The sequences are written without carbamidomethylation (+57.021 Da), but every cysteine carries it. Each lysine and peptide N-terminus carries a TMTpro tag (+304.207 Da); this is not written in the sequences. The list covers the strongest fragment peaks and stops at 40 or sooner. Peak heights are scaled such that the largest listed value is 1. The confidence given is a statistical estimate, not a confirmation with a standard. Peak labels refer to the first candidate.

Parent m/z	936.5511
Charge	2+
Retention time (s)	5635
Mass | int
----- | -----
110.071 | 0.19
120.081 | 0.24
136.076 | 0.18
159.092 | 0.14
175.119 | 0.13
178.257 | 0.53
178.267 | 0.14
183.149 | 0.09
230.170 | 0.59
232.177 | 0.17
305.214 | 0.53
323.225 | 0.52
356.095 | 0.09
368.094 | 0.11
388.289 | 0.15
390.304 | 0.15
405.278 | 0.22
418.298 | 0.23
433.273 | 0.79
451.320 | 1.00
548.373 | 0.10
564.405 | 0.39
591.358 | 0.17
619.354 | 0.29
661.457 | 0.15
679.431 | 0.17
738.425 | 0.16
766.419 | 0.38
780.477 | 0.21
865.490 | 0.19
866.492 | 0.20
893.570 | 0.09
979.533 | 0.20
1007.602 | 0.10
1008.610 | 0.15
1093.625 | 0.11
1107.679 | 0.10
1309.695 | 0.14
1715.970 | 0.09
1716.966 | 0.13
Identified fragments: imm F (120.08); imm W (159.09); whole tag (305.21); a(1) (405.28); b(1) (433.27); y(1) (451.32); y(2) (564.41); a(2) (591.36); b(2) (619.35); y(3) (679.43); a(3) (738.43); b(3) (766.42); y(4) (780.48); b(4) (865.49); b(4) isotope (866.49); y(5) (893.57); b(5) (979.53); y(6) (1007.60)
Proposed peptides:
1) QWFVNITDIK: near certain, 99%
Modified residues: only the fixed ones | Formula: C76[13C]14H140N16[15N]4O22 | Calculated monoisotopic mass: 1871.0802 Da | Precursor error: +4.0 ppm | Matched intensity: 56% | Bond coverage: 9 of 9 | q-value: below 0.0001 | From protein: Isoleucine--tRNA ligase, mitochondrial (Iars2, Q8BIJ6) | Organism: Mus musculus | Neutral mass: 1871.088 Da

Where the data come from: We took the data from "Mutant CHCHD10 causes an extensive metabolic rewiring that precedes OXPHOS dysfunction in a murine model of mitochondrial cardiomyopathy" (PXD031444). Sample origin: Mus musculus. Conditions of this sample: material: heart. For digestion, trypsin was used. Fragmentation: HCD; instrument: Orbitrap Fusion Lumos.